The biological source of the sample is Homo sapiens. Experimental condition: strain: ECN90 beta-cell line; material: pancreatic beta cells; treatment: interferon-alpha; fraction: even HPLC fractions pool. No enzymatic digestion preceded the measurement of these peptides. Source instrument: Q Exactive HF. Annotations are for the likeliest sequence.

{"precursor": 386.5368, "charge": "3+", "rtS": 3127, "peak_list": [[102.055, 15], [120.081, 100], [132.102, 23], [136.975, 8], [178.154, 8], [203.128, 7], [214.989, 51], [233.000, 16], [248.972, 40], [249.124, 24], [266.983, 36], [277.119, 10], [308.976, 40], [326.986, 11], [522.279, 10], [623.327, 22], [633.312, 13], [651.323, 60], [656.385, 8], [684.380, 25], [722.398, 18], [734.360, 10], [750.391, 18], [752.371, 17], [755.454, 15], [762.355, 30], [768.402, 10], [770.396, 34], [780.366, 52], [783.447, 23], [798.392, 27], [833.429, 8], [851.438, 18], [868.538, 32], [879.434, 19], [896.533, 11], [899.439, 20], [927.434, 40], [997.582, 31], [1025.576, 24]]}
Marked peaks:
102.055 → imm E
120.081 → imm F
132.102 → y1
249.124 → a2
277.119 → b2
522.279 → internal LDRH
750.391 → y6-H2O
768.402 → y6
770.396 → a6
798.392 → b6
899.439 → a7
927.434 → b7
Suggested sequence: FELDRHEVI
Est. probability: 0.99
Could also be: none in contention
Elemental formula: C52H80N14O16
Calculated monoisotopic mass: 1156.5877 Da
Matched intensity: 34%
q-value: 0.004
Organism: Homo sapiens
Precursor neutral mass: 1156.589 Da
Order not shown by the fragments: F1-E2, D4-H6